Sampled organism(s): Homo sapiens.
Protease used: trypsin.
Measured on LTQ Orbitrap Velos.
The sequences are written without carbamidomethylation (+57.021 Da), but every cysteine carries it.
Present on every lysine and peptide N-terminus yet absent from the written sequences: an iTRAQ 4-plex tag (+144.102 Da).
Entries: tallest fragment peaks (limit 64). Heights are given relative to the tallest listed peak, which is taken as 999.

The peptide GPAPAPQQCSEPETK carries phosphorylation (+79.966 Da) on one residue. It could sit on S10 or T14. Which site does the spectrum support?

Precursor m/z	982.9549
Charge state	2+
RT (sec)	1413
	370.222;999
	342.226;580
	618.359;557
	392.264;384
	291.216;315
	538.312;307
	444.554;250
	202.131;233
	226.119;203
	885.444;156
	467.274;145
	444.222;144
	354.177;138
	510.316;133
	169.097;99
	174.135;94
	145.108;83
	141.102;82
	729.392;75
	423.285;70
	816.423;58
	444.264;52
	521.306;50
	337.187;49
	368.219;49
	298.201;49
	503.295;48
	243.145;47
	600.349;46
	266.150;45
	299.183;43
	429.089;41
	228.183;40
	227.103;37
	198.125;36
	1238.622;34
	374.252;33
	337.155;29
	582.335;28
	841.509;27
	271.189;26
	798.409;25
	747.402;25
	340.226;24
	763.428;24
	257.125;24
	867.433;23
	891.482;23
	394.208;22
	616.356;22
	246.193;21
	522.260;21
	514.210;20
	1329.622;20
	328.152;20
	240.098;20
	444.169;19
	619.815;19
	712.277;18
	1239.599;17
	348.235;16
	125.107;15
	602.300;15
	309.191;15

The location is S10: GPAPAPQQCS[+79.9663]EPETK. The ion evidence from y2 at 392.264, y3 at 521.306 and y4 at 618.359 matches a modified S10 and not a modification on T14.

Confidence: confident
Explained peaks:
* 141.102 = int. PA-CO
* 169.097 = int. PA
* 174.135 = a1
* 198.125 = int. PQ-CO
* 202.131 = b1
* 226.119 = int. PQ
* 227.103 = int. EP
* 257.125 = int. QQ
* 266.150 = int. PAP
* 271.189 = a2
* 291.216 = y1
* 299.183 = b2
* 328.152 = int. PET
* 337.187 = int. PAPA
* 342.226 = a3
* 354.177 = int. PQQ
* 370.222 = b3
* 374.252 = y2-H2O
* 392.264 = y2
* 394.208 = int. PAPQ
* 467.274 = b4
* 503.295 = y3-H2O
* 510.316 = a5
* 514.210 = int. PQQC
* 521.306 = y3
* 538.312 = b5
* 600.349 = y4-H2O
* 618.359 = y4
* 729.392 = y5-H2O
* 747.402 = y5
* 763.428 = b7
* 816.423 = y6-H3PO4
* 891.482 = b8
* 1329.622 = y10-H3PO4